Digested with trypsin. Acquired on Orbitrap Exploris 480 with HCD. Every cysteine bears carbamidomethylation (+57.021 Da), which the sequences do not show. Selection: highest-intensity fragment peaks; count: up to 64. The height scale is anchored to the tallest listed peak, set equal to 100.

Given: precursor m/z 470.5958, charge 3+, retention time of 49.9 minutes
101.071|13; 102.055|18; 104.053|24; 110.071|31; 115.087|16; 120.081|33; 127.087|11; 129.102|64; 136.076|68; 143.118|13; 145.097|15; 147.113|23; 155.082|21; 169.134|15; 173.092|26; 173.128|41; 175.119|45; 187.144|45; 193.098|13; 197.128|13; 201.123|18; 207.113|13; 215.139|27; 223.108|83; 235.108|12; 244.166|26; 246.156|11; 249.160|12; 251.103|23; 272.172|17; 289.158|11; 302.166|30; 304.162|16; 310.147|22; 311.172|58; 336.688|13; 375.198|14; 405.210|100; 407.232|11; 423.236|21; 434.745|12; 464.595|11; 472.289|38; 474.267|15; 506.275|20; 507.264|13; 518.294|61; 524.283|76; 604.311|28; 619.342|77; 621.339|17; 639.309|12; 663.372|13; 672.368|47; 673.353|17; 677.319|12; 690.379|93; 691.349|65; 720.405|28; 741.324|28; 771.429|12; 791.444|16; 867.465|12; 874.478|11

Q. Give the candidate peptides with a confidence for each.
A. ATHITPVATLTER
Reliability: secure, 99%
Next best: none in contention

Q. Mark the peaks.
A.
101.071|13 none; 102.055|18 Imm-E; 104.053|24 none; 110.071|31 Imm-H; 115.087|16 none; 120.081|33 none; 127.087|11 none; 129.102|64 none; 136.076|68 none; 143.118|13 none; 145.097|15 a2+; 147.113|23 none; 155.082|21 b2-H2O+; 169.134|15 PV-CO internal; 173.092|26 b2+; 173.128|41 none; 175.119|45 y1+; 187.144|45 IT-CO internal; 193.098|13 none; 197.128|13 PV internal; 201.123|18 none; 207.113|13 none; 215.139|27 IT internal; 223.108|83 none; 235.108|12 none; 244.166|26 none; 246.156|11 none; 249.160|12 none; 251.103|23 none; 272.172|17 none; 289.158|11 none; 302.166|30 b6-H2O++; 304.162|16 y2+; 310.147|22 none; 311.172|58 b6++; 336.688|13 y6-H2O++; 375.198|14 none; 405.210|100 y3+; 407.232|11 none; 423.236|21 b4+; 434.745|12 y8-H2O++; 464.595|11 prec-H2O+++; 472.289|38 none; 474.267|15 none; 506.275|20 b5-H2O+; 507.264|13 none; 518.294|61 y4+; 524.283|76 b5+; 604.311|28 none; 619.342|77 y5+; 621.339|17 b6+; 639.309|12 none; 663.372|13 none; 672.368|47 y6-H2O+; 673.353|17 y6-NH3+; 677.319|12 none; 690.379|93 y6+; 691.349|65 none; 720.405|28 b7+; 741.324|28 none; 771.429|12 none; 791.444|16 b8+; 867.465|12 none; 874.478|11 b9-H2O+